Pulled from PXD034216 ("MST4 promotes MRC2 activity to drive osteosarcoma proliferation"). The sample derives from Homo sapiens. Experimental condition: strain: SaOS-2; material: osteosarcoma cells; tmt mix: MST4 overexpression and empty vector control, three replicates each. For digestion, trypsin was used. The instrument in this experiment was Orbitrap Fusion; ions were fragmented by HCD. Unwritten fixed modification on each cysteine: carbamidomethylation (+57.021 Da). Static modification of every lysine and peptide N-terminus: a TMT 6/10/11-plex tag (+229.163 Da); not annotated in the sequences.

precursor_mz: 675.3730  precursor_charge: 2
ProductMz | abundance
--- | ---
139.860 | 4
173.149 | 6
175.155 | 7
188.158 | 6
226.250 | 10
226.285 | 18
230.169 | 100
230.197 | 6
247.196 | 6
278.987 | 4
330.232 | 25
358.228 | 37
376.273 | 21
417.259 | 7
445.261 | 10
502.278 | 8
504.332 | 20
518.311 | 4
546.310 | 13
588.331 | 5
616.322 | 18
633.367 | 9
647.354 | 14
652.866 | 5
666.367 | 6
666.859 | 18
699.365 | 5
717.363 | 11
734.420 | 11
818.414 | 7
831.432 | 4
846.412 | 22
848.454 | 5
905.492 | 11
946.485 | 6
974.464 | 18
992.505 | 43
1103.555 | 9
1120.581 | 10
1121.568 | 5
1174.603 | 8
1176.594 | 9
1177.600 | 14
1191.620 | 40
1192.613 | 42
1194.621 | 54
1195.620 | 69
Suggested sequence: QSGNTEQK (prob. 99%)
Molecular formula: C50[13C]8H98N14[15N]2O20
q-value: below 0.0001
Source protein: Sister chromatid cohesion protein PDS5 homolog B (PDS5B, Q9NTI5)
Order not shown by the fragments: none
Fragment annotation: 376.273 = y1, 504.332 = y2, 633.367 = y3, 734.420 = y4, 848.454 = y5, 905.492 = y6, 992.505 = y7, 358.228 = b1, 445.261 = b2, 502.278 = b3, 616.322 = b4, 717.363 = b5, 846.412 = b6, 974.464 = b7, 831.432 = y5-NH3, 699.365 = b5-H2O, 330.232 = a1, 417.259 = a2, 588.331 = a4, 818.414 = a6, 666.367 = p-H2O^2, 666.859 = p-NH3^2, 230.169 = cleaved tag